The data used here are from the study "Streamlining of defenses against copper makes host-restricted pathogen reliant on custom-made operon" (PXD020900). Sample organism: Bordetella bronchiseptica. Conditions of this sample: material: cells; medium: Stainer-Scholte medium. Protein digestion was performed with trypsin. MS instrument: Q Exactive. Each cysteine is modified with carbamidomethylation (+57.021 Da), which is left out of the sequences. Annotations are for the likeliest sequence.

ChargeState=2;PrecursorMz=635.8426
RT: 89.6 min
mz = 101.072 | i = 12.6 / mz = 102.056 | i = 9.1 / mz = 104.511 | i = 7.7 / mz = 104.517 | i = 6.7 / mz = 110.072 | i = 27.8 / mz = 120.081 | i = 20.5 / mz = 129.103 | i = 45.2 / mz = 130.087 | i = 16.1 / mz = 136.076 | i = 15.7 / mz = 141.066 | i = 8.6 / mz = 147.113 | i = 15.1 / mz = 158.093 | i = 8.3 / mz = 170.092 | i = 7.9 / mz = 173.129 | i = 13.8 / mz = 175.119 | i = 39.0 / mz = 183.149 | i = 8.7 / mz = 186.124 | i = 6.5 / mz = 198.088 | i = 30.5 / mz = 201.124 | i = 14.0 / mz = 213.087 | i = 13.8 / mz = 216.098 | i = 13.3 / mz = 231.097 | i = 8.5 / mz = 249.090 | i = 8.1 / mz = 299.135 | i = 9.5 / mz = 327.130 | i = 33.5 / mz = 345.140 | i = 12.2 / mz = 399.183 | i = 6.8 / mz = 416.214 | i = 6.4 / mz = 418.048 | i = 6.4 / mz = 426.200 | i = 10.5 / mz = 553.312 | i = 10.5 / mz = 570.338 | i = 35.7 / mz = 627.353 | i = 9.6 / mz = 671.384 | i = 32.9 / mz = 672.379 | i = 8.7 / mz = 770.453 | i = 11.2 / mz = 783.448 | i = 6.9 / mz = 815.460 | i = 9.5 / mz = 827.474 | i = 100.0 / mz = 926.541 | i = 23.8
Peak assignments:
- y1, 175.119
- y5, 570.338
- y6, 671.384
- y7, 770.453
- y8, 827.474
- y9, 926.541
- b3, 216.098
- b4, 345.140
- y1-NH3, 158.093
- y5-NH3, 553.312
- b3-H2O, 198.088
- b4-H2O, 327.130
- b5-H2O, 426.200
- VT-CO internal, 173.129
- VT internal, 201.124
- TE-H2O internal, 213.087
- TE internal, 231.097
- Q immonium, 101.072
- E immonium, 102.056
Ranking:
* GGTEVGVTPIGQR, probability 99%
Modifications: none
Elemental formula: C53H91N17O19
Monoisotopic mass: 1269.6677 Da
Precursor mass error: +2.3 ppm
Backbone bonds with an ion: 7 of 12
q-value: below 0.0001
Protein match: Oxidative stress regulatory protein OxyR (oxyR, A0ABR4RJ85)
Position in protein: 51-63
Observed mass: 1269.671 Da
Order not fixed by the main ion series: G1-T3, P9-Q12